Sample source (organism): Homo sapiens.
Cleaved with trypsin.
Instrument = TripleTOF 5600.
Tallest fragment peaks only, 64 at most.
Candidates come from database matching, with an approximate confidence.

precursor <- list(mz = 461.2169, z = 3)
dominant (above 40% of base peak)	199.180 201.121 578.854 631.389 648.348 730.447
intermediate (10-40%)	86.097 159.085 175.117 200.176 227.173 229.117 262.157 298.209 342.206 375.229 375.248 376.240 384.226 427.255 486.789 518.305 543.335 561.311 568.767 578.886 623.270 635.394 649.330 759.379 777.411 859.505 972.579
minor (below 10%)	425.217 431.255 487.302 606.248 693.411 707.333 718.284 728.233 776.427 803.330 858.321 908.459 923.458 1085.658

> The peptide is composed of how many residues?
The peptide is 11 residues long.

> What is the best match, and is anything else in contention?
DLDDFQSWLSR, 0.99

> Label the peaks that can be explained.
ion	m/z
a2+	201.121
y5+	648.348
y3+	375.229
y6-NH3+	759.379
y4+	561.311
imm(L/I)	86.097
y1+	175.117
b2+	229.117
b5+	606.248
b7-H2O+	803.330
y7+	923.458

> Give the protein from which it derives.
Spectrin beta chain, non-erythrocytic 1 (SPTBN1, Q01082), residues 1070 to 1080.

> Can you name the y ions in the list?
y1, y3, y4, y5 and y7.

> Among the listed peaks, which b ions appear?
b2 and b5.